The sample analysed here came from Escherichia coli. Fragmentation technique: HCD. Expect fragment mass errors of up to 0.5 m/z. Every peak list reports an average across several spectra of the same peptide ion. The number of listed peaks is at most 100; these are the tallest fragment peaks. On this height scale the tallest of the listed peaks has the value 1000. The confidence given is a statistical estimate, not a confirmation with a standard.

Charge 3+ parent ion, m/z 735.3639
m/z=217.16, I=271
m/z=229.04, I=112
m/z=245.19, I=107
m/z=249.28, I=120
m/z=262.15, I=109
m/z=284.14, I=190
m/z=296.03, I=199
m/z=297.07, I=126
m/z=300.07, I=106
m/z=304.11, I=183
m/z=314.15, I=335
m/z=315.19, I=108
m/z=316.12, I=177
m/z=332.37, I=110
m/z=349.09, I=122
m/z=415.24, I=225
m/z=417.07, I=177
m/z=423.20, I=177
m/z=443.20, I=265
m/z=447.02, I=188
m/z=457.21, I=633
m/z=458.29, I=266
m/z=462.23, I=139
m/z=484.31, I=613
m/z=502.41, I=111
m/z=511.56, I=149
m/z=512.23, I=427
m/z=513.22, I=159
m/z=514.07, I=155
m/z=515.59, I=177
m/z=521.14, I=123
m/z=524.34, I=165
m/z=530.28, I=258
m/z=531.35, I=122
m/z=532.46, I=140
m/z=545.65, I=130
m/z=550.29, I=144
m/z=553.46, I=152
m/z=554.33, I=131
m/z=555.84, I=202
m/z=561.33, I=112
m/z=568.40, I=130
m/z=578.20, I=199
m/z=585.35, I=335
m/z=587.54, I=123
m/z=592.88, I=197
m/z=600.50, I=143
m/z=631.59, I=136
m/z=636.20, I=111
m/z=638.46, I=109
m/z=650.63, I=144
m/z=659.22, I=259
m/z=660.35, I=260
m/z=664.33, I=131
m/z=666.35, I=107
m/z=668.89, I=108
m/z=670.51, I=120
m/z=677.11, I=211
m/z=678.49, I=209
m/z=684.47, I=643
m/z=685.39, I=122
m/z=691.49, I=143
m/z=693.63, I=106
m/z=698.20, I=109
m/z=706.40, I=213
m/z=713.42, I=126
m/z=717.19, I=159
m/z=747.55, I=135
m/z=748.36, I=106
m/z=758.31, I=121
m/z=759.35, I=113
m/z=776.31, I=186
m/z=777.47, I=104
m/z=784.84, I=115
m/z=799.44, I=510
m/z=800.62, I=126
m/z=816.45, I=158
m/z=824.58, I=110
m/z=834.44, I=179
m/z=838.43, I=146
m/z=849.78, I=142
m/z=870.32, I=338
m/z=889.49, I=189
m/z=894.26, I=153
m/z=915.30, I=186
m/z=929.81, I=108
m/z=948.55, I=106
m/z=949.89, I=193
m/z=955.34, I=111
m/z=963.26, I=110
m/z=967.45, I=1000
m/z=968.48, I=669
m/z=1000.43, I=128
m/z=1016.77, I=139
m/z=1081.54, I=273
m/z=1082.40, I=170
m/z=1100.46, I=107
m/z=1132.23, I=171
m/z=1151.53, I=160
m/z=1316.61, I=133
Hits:
1. Q(pyro)SPFSFVLSFNPADVQPNAR: confident
Modified residues: cyclisation to pyroglutamate on Q1 | Elemental formula: C101H146N26O30 | Calculated monoisotopic mass: 2203.0698 Da | Share of listed intensity explained: 42% | Backbone bonds with an ion: 12 of 19 | Protein: Uncharacterized lipoprotein YbaY (ybaY, P77717) | Residues the ladder does not order: Q1-P3, F6-V7, S9-F10, P17-R20
Ions assigned: 296.03 (b3+), 415.24 (a4+), 443.20 (b4+), 457.21 (y4+), 458.29 (y4+ 13C), 484.31 (y9++), 512.23 (b5-H2O+), 530.28 (b5+), 531.35 (b5+ 13C), 585.35 (y5+), 666.35 (y6-H2O+), 684.47 (y6+), 685.39 (y6+ 13C), 758.31 (b7-H2O+), 776.31 (b7+), 777.47 (b7+ 13C), 799.44 (y7+), 800.62 (y7+ 13C), 870.32 (y8+), 889.49 (b8+), 967.45 (y9+), 968.48 (y9+ 13C), 1081.54 (y10+), 1082.40 (y10+ 13C), 1316.61 (b12-H2O+)